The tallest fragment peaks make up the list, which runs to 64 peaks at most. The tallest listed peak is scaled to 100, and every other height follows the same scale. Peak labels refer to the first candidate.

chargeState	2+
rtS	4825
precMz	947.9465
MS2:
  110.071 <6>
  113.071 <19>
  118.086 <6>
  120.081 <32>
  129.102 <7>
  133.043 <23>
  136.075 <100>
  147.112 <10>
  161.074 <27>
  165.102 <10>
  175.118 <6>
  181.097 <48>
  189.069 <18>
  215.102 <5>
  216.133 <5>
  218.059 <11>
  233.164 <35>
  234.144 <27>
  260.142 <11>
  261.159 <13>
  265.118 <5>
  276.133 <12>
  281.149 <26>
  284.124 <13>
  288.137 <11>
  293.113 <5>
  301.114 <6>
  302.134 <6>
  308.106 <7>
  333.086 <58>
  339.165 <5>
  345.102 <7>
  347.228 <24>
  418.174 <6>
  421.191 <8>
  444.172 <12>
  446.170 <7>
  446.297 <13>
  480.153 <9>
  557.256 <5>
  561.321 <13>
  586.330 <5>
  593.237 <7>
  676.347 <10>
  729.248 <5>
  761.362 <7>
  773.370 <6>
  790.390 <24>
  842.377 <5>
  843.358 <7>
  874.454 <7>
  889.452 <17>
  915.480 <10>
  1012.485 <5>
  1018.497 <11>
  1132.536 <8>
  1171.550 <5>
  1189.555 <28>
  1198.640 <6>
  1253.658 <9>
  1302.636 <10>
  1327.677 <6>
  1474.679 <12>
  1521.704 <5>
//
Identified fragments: 147.112 -> y1 +K | 234.144 -> y2 +S | 347.228 -> y3 +L | 446.297 -> y4 +V | 561.321 -> y5 +D | 676.347 -> y6 +D | 790.390 -> y7 +N | 889.452 -> y8 +V | 1018.497 -> y9 +E | 1132.536 -> y10 +N | 1189.555 -> y11 +G | 1302.636 -> y12 +L | 1474.679 -> y14 +GD | 261.159 -> b2 +LF | 421.191 -> b3 +C(cam) | 593.237 -> b5 +GD | 129.102 -> y1-H2O | 216.133 -> y2-H2O | 773.370 -> y7-NH3 | 1171.550 -> y11-H2O | 233.164 -> a2 | 301.114 -> int. GNE | 333.086 -> int. C(cam)GD | 345.102 -> int. NDD | 444.172 -> int. VNDD | 446.170 -> int. C(cam)GDL | 480.153 -> int. FC(cam)GD | 120.081 -> immonium F | 133.043 -> immonium C(cam)
Candidate: LFC(cam)GDLGNEVNDDVLSK
Reliability: almost certain
Chemical formula: C80H127N21O30S | Intensity explained: 50% | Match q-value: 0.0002 | Order taken from the database: L1-F2, G4-D5

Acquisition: Sample from Arabidopsis thaliana. Sample conditions: genotype: PRR9:PRR9-GFP transgenic; material: seedlings; treatment: blue light 40 µmol m-2 s-1; time: 5 h blue light from ZT0 (ZT5); medium: MS medium with 3% sucrose; extract: GFP-Trap immunoprecipitation of PRR9-GFP, on-bead trypsin digest. Protein digestion was performed with trypsin. Spectra from Orbitrap Fusion Lumos, fragmentation method HCD.